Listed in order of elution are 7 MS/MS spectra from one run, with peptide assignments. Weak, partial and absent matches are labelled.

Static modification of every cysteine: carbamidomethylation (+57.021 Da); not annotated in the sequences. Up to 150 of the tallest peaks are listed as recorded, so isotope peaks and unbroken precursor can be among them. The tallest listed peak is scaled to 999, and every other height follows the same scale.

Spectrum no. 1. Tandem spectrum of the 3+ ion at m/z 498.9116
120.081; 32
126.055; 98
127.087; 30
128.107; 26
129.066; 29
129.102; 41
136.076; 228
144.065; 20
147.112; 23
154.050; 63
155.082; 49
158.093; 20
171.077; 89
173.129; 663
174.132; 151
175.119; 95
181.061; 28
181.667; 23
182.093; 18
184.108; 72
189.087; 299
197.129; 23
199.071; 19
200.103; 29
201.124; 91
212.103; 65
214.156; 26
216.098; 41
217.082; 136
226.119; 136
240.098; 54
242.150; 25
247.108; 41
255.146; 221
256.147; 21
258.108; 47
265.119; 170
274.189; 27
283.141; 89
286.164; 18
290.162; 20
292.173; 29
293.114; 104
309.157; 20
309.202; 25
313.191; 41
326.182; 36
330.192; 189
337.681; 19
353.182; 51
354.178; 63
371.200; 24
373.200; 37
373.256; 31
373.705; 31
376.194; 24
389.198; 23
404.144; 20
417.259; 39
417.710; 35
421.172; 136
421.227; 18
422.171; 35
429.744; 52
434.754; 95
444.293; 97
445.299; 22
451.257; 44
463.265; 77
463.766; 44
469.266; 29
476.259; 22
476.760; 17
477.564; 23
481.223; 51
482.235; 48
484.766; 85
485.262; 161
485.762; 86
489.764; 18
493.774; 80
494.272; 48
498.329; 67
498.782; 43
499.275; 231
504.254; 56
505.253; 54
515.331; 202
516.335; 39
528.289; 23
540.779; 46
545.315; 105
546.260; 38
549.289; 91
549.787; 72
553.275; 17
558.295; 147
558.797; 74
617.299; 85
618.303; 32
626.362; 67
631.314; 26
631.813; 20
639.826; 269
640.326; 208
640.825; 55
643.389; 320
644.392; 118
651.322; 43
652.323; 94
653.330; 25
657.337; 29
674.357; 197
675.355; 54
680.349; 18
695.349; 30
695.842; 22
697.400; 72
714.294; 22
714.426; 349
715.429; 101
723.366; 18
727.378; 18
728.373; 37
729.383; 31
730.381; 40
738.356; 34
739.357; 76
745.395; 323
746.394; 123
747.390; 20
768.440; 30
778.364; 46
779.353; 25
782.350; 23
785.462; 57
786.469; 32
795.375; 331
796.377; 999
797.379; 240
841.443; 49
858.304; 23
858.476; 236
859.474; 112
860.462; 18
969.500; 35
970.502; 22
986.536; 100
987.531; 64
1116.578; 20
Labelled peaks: no assignments
Putative peptide: unassigned
Neutral mass: 1493.713 Da

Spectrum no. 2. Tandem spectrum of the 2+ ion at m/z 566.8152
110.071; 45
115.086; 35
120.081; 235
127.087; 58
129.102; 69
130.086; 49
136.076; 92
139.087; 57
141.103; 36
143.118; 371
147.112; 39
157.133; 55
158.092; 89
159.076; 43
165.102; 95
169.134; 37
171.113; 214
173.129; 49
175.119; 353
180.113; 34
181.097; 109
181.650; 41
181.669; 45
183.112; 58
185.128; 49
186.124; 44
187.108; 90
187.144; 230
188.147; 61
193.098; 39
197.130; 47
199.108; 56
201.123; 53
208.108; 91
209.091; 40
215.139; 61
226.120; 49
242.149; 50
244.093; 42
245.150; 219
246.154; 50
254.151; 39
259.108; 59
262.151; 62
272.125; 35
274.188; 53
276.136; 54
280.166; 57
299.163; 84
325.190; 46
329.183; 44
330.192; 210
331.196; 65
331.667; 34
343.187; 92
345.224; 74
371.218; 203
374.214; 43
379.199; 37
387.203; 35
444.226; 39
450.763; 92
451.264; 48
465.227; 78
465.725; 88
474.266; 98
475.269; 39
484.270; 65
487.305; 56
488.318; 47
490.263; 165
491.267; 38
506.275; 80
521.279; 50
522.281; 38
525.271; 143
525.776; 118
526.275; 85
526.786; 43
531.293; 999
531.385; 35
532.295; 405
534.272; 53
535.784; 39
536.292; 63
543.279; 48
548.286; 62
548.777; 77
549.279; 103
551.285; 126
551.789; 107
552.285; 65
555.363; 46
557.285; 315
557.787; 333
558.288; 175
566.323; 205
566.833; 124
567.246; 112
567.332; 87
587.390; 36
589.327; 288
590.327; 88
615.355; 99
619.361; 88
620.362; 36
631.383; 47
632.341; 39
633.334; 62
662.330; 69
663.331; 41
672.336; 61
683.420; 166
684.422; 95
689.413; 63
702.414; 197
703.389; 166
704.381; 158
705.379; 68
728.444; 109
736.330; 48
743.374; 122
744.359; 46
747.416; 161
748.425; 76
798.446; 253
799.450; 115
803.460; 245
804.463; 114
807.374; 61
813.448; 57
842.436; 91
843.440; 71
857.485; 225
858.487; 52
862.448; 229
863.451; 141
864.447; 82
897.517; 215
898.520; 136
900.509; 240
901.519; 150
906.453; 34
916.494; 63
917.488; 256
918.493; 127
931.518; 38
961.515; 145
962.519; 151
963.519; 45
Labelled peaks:
175.119 y1 +R
506.275 y4 +M[Oxidation]LA
619.361 y5 +I
747.416 y7 +GA
374.214 y7²⁺
862.448 y8 +D
961.515 y9 +V
171.113 b2 +AV
158.092 y1-NH3
555.363 y5-CH4SO
683.420 y7-CH4SO
798.446 y8-CH4SO
897.517 y9-CH4SO
143.118 a2
620.362 y5+i
684.422 y7-CH4SO+i
748.425 y7+i
799.450 y8-CH4SO+i
863.451 y8+i
864.447 y8+2i
898.520 y9-CH4SO+i
962.519 y9+i
963.519 y9+2i
Putative peptide: AVVDGAIM[Oxidation]LAR picked at isotope +1, 0.85
Formula: C48H86N14O15S | Theoretical neutral mass: 1130.6118 Da | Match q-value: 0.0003 | Protein: Peptidase M20 domain-containing protein 2 (amiB1, L7N690) | Position in protein: 359-369 | Neutral mass: 1131.616 Da (M+1 peak)

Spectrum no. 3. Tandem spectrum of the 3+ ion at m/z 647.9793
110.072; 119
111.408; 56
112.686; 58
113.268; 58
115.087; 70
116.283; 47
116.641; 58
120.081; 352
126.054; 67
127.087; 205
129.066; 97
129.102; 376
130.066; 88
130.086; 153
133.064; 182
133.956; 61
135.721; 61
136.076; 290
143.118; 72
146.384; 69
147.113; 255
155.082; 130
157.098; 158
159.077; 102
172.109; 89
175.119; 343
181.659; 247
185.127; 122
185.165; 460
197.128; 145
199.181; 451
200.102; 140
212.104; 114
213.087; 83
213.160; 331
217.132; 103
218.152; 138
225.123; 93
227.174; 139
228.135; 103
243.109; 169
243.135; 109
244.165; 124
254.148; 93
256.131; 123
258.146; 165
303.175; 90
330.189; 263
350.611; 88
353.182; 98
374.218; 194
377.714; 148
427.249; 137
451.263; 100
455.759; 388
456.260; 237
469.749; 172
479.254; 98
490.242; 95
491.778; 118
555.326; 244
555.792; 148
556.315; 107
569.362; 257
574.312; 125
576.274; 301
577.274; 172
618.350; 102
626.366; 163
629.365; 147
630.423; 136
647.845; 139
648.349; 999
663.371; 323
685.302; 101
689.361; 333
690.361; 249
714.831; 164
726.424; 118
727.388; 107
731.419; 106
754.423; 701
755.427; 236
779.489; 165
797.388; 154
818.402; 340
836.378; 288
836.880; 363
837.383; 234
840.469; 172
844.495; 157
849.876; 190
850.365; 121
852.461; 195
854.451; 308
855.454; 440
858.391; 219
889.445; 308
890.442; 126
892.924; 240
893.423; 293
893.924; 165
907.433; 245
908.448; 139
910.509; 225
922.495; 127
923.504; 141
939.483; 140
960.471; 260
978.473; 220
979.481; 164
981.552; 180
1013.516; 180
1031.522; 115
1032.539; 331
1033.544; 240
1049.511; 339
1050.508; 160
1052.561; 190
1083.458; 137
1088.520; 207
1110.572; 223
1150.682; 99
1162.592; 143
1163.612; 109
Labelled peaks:
175.119 y1 +R
303.175 y2 +Q
374.218 y3 +A
892.924 y16²⁺
157.098 b2 +VG
258.146 b3 +T
689.361 b8
818.402 b9 +E
129.102 a2
120.081 imm F
690.361 b8+i
893.423 y16²⁺+i
893.924 y16²⁺+2i
Putative peptide: VGTGVGFAEDQVFEMAQR picked at isotope +1, 0.30
Neutral mass: 1940.916 Da (M+1 peak)

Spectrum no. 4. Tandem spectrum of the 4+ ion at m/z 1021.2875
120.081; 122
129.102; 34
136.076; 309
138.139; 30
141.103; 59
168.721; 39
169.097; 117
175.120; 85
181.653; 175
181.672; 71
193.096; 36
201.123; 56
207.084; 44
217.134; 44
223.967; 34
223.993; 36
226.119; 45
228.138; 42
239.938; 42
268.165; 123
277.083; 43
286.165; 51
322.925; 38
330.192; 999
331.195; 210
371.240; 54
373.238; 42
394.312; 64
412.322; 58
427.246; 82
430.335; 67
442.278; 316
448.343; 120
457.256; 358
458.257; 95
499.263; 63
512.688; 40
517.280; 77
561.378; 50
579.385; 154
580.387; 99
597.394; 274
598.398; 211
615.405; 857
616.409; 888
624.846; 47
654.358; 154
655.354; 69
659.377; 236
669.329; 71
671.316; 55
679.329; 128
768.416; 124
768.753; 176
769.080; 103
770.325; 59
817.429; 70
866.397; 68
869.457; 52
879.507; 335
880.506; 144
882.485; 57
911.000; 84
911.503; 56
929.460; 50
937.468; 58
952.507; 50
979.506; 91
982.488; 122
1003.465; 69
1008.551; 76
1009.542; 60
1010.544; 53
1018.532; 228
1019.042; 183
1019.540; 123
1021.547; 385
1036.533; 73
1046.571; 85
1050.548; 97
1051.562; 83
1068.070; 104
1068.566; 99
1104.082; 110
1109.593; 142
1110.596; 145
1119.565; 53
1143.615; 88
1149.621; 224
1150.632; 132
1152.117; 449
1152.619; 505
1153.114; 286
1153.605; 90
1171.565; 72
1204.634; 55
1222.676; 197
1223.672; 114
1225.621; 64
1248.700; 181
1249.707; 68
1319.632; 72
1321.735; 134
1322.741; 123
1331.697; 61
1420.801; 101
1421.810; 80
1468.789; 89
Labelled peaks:
175.120 y1 +R
371.240 y3 +PV
442.278 y4 +A
654.358 y6 +PD
879.507 y8 +PK
1008.551 y9 +E
1109.593 y10 +T
1222.676 y11 +L
1321.735 y12 +V
1420.801 y13 +V
1018.532 y19²⁺
1068.070 y20²⁺ +V
1152.117 y22²⁺ +PA
768.416 y22³⁺
817.429 y23³⁺ +F
201.123 b2 +LS
979.506 b10
1050.548 b11 +A
1149.621 b12 +V
1248.700 b13 +V
624.846 b13²⁺
1468.789 b15 +YG
1009.542 y19-H2O²⁺
1143.615 y22-NH3²⁺
268.165 internal PAV
120.081 imm F
136.076 imm Y
768.753 y22³⁺+i
769.080 y22³⁺+2i
880.506 y8+i
1019.042 y19²⁺+i
1019.540 y19²⁺+2i
1068.566 y20²⁺+i
1110.596 y10+i
1150.632 b12+i
1152.619 y22²⁺+i
1153.114 y22²⁺+2i
1223.672 y11+i
1249.707 b13+i
1322.741 y12+i
1421.810 y13+i
Putative peptide: LSTDGILAHAAVVYGYFPAVSEGNDIVVLTEPKPDAPVR picked at isotope +1, 0.99
Formula: C186H290N46O57 | Theoretical neutral mass: 4080.1208 Da | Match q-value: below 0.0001 | Protein: Methionine synthase (metH, O33259) | Position in protein: 981-1019 | Neutral mass: 4081.121 Da (M+1 peak)

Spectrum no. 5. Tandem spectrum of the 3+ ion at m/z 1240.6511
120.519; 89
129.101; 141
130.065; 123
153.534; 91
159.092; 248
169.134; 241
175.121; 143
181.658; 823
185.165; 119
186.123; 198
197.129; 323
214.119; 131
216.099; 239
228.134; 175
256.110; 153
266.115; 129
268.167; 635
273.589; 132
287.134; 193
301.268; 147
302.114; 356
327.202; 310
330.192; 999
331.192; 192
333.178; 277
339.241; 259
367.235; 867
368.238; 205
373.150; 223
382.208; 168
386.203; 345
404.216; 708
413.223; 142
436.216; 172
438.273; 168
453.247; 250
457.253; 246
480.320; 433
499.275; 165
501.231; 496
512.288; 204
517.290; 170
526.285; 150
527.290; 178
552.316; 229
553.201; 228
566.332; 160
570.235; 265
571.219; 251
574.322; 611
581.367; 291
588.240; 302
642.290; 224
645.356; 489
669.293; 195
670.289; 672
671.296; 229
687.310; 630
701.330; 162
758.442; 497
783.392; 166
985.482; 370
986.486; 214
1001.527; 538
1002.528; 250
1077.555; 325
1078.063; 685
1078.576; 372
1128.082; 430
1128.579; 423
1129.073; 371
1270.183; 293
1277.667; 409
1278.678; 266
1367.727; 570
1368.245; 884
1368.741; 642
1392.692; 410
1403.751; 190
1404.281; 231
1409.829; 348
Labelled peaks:
333.178 y3 +GEK
404.216 y4 +A
517.290 y5 +I
574.322 y6 +G
645.356 y7 +A
758.442 y8 +I
1001.527 y11 +GAD
1277.667 y13 +YL
1392.692 y14 +D
1077.555 y21²⁺
1128.082 y22²⁺ +T
1367.727 y27²⁺
302.114 b2 +WD
373.150 b3 +A
588.240 b5 +TN
687.310 b6 +V
985.482 b9 +INA
129.101 y1-H2O
386.203 y4-H2O
570.235 b5-H2O
571.219 b5-NH3
669.293 b6-H2O
670.289 b6-NH3
169.134 internal PV-CO
186.123 internal NV-CO
197.129 internal PV
214.119 internal NV
216.099 internal TN
228.134 internal IN
268.167 internal APV
287.134 internal ATN
327.202 internal NVI
367.235 internal PVAV
382.208 internal NAPV
480.320 internal PVAVI
526.285 internal PISID
581.367 internal PVAVIT
159.092 imm W
368.238 internal PVAV+i
527.290 internal PISID+i
671.296 b6-NH3+i
986.486 b9+i
1002.528 y11+i
1078.063 y21²⁺+i
1128.579 y22²⁺+i
1129.073 y22²⁺+2i
1278.678 y13+i
Putative peptide: WDATNVINAPVAVITPISIDHVDYLGADIAGIAGEK picked at isotope +1, 0.90
Formula: C168H264N42O53 | Theoretical neutral mass: 3717.9254 Da | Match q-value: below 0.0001 | Protein: Dihydrofolate synthase/folylpolyglutamate synthase (folC, I6Y0R5) | Position in protein: 181-216 | Neutral mass: 3718.931 Da (M+1 peak)

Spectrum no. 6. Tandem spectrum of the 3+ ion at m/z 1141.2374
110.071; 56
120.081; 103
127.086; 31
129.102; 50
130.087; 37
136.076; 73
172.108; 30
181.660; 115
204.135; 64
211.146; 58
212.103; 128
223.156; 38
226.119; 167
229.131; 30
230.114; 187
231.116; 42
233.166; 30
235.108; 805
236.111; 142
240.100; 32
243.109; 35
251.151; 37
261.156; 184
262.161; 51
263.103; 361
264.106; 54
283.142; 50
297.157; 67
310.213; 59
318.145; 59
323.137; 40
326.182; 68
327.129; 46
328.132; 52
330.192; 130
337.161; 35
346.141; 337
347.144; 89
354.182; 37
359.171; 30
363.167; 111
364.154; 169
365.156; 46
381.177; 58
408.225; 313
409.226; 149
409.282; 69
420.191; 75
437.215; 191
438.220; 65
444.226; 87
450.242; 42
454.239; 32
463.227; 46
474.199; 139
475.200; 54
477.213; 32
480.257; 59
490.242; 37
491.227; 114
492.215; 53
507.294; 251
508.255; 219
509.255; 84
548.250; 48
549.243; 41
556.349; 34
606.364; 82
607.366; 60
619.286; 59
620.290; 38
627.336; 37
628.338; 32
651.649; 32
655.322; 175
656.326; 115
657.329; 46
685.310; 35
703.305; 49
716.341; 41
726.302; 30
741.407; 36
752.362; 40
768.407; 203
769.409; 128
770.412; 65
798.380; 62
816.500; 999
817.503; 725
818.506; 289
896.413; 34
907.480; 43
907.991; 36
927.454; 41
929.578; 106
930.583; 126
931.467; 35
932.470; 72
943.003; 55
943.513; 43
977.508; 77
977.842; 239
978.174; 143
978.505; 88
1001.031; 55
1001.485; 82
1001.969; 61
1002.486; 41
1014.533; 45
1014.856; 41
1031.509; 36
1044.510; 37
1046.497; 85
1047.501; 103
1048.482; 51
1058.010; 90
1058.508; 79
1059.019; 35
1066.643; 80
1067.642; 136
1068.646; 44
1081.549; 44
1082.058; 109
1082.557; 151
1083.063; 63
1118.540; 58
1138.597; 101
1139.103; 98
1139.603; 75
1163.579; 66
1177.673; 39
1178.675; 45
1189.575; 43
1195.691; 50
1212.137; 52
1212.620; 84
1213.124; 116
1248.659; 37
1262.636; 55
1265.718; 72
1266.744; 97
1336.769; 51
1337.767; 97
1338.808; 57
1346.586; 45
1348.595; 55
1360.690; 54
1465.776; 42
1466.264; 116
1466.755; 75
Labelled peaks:
204.135 y2 +GK
261.156 y3 +G
408.225 y4 +F
507.294 y5 +V
606.364 y6 +V
816.500 y8 +PL
929.578 y9 +I
1066.643 y10 +H
1195.691 y11 +Q[Deamidated]
1266.744 y12 +A
1337.767 y13 +A
907.480 y17²⁺
943.003 y18²⁺ +A
1082.058 y20²⁺ +YD
1138.597 y21²⁺ +I
1212.137 y22²⁺ +F
263.103 b2 +DF
364.154 b3 +T
492.215 b4 +Q
703.305 b7 +PGG
129.102 y1-H2O
130.087 y1-NH3
1178.675 y11-NH3
346.141 b3-H2O
474.199 b4-H2O
235.108 a2
211.146 internal IP
212.103 internal PGG
223.156 internal HI-CO
226.119 internal QP
230.114 internal TQ
243.109 internal QN
251.151 internal HI
283.142 internal QPG
297.157 internal PQA
310.213 internal PLV
409.282 internal PLVV
420.191 internal NYAA
437.215 internal PGGPQ
444.226 internal PQAF
477.213 internal AQNY
508.255 internal PGGPQA
556.349 internal PLVVF
110.071 imm H
120.081 imm F
136.076 imm Y
231.116 internal TQ+i
236.111 a2+i
262.161 y3+i
264.106 b2+i
347.144 b3-H2O+i
365.156 b3+i
409.226 y4+i
438.220 internal PGGPQ+i
475.200 b4-H2O+i
509.255 internal PGGPQA+i
607.366 y6+i
817.503 y8+i
818.506 y8+2i
943.513 y18²⁺+i
1082.557 y20²⁺+i
1083.063 y20²⁺+2i
1139.103 y21²⁺+i
1139.603 y21²⁺+2i
Putative peptide: DFTQPGGPQAFIYDAAQNYAAQ[Deamidated]HIPLVVFGGK, 0.95
Formula: C159H229N39O46 | Theoretical neutral mass: 3420.6779 Da | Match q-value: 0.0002 | Protein: Aconitate hydratase A (acn, O53166) | Position in protein: 786-817 | Neutral mass: 3420.690 Da

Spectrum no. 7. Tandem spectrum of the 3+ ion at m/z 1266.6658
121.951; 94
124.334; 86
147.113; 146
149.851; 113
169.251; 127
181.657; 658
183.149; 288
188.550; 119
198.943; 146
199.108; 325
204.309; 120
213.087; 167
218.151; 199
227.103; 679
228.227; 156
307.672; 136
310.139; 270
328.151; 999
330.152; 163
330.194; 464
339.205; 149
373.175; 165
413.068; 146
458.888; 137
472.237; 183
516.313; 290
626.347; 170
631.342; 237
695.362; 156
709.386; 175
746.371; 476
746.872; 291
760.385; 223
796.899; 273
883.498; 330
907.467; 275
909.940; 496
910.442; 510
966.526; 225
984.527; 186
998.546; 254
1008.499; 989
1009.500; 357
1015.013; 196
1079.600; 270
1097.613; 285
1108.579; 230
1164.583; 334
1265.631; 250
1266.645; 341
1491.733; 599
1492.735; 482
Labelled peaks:
147.113 y1 +K
218.151 y2 +A
516.313 y5 +NAL
631.342 y6 +D
760.385 y7 +E
907.467 y8 +F
1008.499 y9 +T
1164.583 y11 +GV
1491.733 y14 +PET
746.371 y14²⁺
796.899 y15²⁺ +T
909.940 y17²⁺ +PE
1015.013 y19²⁺ +PL
626.347 b7
883.498 b10 +SGL
984.527 b11 +T
1097.613 b12 +L
695.362 b8-H2O
966.526 b11-H2O
1079.600 b12-H2O
199.108 internal TP
227.103 internal PE
310.139 internal PET-H2O
328.151 internal PET
373.175 internal SLGD
746.872 y14²⁺+i
910.442 y17²⁺+i
1009.500 y9+i
1492.735 y14+i
Putative peptide: VLDGAGLSGLTLLSLGDVSPLPETPETGVTFEDNALAK picked at isotope +1, 0.90
Formula: C168H274N40O59 | Theoretical neutral mass: 3795.9670 Da | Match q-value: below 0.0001 | Protein: dITP/XTP pyrophosphatase (Rv1341, P9WMR7) | Position in protein: 23-60 | Neutral mass: 3796.976 Da (M+1 peak)

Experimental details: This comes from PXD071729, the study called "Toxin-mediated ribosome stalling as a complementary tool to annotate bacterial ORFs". Sample species: Mycobacterium tuberculosis H37Rv. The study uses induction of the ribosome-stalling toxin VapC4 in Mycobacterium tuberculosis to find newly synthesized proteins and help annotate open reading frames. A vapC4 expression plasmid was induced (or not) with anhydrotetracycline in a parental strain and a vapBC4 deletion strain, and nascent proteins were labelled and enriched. Proteins were subjected to digestion with trypsin. Analysis was carried out on Orbitrap Eclipse.